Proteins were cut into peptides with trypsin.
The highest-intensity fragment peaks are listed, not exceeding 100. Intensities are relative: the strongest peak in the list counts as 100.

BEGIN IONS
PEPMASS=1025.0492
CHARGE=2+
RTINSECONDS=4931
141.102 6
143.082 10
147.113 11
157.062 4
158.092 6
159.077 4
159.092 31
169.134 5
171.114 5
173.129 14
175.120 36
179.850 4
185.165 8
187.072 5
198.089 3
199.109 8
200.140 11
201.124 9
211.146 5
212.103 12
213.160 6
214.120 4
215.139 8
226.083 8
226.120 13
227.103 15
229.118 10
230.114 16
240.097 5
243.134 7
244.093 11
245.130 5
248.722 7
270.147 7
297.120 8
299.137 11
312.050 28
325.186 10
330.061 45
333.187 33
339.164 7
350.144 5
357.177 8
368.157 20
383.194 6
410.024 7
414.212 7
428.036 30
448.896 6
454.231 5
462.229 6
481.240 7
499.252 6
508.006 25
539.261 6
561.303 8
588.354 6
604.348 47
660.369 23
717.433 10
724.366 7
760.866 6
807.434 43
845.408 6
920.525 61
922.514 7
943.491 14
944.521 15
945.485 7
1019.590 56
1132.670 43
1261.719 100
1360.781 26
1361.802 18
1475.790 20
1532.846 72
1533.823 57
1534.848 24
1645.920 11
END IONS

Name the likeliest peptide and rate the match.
{"AASSSIGDVELVIFVVEGTR": "99%"}

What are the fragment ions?
1261.719: y11
1532.846: y14
920.525: y8
1019.590: y9
807.434: y7
1132.670: y10
175.120: y1
333.187: y3
1360.781: y12
660.369: y6
1475.790: y13
230.114: b3
173.129: internal SI-CO
212.103: b3-H2O
299.137: b4-H2O
1645.920: y15
229.118: internal VE
143.082: b2
201.124: internal SI
561.303: y5
185.165: internal LV-CO
215.139: internal EL-CO
243.134: internal EL
945.485: y18-NH3++
462.229: y4
158.092: y1-NH3
499.252: b6-H2O
213.160: internal LV
171.114: internal IG
187.072: internal EG
159.077: internal AS

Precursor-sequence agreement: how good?
Since the calculated m/z is 1025.0468, the error works out to +2.4 ppm.

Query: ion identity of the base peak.
The peak at m/z 1261.719 is assigned to y11, which represents the last 11 residues (ELVIFVVEGTR), charge 1+.